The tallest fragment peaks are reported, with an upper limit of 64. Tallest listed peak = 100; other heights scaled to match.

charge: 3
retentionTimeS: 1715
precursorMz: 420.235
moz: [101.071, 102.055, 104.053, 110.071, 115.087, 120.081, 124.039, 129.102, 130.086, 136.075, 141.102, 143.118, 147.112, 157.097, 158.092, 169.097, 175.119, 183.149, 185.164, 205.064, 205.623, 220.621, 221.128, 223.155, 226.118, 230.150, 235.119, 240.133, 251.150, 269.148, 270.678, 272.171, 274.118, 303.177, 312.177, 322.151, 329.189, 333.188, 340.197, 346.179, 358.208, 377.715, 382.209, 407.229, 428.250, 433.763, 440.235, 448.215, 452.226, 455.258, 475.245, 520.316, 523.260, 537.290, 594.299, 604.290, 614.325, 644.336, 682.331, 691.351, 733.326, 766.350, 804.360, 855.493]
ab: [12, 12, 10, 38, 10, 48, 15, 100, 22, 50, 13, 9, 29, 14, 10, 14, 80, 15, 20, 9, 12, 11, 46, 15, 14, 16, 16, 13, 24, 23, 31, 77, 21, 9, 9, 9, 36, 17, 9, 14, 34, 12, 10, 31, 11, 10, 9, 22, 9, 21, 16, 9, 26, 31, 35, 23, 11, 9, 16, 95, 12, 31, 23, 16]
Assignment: TKQPIPAAYNR
How sure: firm, 99%
Modifications: none; Explained intensity: 29%; Backbone bonds with an ion: 8 of 10; Protein: Parafibromin (CDC73, Q6P1J9); Position in protein: 282-292; Organism: Homo sapiens
Assignments: 101.071 = Q immonium, 136.075 = Y immonium, 158.092 = y1-NH3, 175.119 = y1, 230.150 = b2, 240.133 = internal PAA, 340.197 = b3-H2O, 346.179 = y6(2+), 358.208 = b3, 452.226 = y3, 455.258 = b4, 523.260 = y4, 594.299 = y5, 691.351 = y6

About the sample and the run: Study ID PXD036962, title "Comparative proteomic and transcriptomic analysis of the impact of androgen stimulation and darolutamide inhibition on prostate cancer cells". Sampled organism(s): Homo sapiens. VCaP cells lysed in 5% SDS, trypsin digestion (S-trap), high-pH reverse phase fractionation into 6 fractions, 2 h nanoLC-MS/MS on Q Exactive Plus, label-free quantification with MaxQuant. Sample conditions: strain: VCaP; material: prostate cancer cell line. The enzyme used for digestion was trypsin. The measurements used Q Exactive Plus as the mass spectrometer and HCD for fragmentation.